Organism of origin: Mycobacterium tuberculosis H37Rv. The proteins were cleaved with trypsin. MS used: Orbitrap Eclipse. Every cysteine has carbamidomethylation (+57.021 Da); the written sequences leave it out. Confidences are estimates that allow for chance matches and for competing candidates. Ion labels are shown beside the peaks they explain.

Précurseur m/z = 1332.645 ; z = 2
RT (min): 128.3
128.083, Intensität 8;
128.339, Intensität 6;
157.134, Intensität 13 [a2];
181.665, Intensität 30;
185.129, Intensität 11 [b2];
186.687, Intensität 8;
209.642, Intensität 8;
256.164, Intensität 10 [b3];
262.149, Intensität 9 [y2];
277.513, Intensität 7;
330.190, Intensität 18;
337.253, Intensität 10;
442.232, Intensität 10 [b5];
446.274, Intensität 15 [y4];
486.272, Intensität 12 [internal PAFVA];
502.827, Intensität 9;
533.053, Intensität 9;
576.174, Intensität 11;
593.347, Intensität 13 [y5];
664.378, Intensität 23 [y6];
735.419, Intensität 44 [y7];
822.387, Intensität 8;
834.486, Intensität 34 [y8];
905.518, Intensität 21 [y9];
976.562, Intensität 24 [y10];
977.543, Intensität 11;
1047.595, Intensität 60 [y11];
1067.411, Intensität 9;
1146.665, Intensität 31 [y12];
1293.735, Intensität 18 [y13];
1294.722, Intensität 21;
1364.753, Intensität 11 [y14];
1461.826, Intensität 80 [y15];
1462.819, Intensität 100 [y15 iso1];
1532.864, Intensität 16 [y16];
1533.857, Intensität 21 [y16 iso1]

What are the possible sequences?
  AIAADGGCDADDAPAFVAAAVAAFALSR: firm